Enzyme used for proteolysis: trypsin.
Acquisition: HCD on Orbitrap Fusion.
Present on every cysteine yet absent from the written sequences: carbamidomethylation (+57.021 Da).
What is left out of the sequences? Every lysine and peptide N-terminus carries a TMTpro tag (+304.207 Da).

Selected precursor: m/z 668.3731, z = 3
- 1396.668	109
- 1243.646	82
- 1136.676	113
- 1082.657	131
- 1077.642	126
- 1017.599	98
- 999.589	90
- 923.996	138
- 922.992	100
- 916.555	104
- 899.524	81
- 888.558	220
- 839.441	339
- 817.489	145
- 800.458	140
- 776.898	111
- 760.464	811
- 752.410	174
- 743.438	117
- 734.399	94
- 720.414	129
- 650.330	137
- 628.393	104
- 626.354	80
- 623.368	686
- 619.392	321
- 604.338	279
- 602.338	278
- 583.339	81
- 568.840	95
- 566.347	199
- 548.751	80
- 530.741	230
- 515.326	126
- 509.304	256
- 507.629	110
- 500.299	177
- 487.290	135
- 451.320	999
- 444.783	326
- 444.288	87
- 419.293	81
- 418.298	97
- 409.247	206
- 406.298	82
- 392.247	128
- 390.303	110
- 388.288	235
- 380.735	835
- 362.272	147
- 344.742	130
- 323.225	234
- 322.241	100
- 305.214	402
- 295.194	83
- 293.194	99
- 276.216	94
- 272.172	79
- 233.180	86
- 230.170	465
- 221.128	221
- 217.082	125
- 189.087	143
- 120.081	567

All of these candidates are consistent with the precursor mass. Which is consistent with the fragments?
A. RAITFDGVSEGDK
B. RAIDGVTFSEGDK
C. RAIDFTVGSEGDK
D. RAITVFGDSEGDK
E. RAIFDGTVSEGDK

Answer: B
Matching b and y ions: 8 for A, 16 for B, 11 for C, 8 for D and 8 for E.

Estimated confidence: 99%
Ion assignments: 451.320 -> y1, 380.735 -> b4^2+, 760.464 -> b4, 623.368 -> y3, 120.081 -> Imm-F, 305.214 -> whole tag, 839.441 -> y5, 509.304 -> b7^2+, 323.225 -> b3^2+, 888.558 -> a6, 409.247 -> b5^2+, 566.347 -> y2, 500.299 -> b7-18^2+, 752.410 -> y4, 817.489 -> b5, 189.087 -> internal SE-28, 800.458 -> b5-17, 515.326 -> b2-17, 217.082 -> internal SE, 743.438 -> b4-17, 776.898 -> b12^2+, 916.555 -> b6, 1017.599 -> b7, 734.399 -> y4-18, 999.589 -> b7-18, 1243.646 -> y9, 899.524 -> b6-17, 626.354 -> b9^2+